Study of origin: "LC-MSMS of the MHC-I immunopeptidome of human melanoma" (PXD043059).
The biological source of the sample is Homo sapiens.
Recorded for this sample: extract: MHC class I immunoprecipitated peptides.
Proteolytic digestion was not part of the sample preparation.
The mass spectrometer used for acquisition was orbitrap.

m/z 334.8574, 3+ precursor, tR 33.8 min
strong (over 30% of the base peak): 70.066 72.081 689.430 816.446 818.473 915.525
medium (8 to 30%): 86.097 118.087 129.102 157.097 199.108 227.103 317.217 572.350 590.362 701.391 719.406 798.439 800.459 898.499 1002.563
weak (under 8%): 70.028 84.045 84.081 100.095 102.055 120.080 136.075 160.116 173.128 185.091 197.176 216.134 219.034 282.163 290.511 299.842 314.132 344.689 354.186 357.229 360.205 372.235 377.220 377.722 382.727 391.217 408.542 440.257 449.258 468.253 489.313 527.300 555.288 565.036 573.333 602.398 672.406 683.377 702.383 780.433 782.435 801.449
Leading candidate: SPESLRSKV
Match confidence: 99%
Modified residues: none | Calculated monoisotopic mass: 1001.5506 Da | Share of listed intensity explained: 70% | Backbone bonds with an ion: 6 of 8 | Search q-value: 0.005 | Residues the ladder does not order: R6-K8
Fragment matches: imm P (70.066), imm V (72.081), imm E-H2O (84.045), imm K-NH3 (84.081), imm L/I (86.097), imm E (102.055), y1 (118.087), a2 (157.097), b2 (185.091), internal-PE-CO (199.108), internal-SK (216.134), internal-PE (227.103), b3 (314.132), internal-RSK (372.235), y8-H2O^2+ (449.258), y4 (489.313), y5 (602.398), y6-NH3 (672.406), y6 (689.430), y7-H2O (800.459), y7-NH3 (801.449), y7 (818.473), y8-NH3 (898.499), y8 (915.525), prec (1002.563)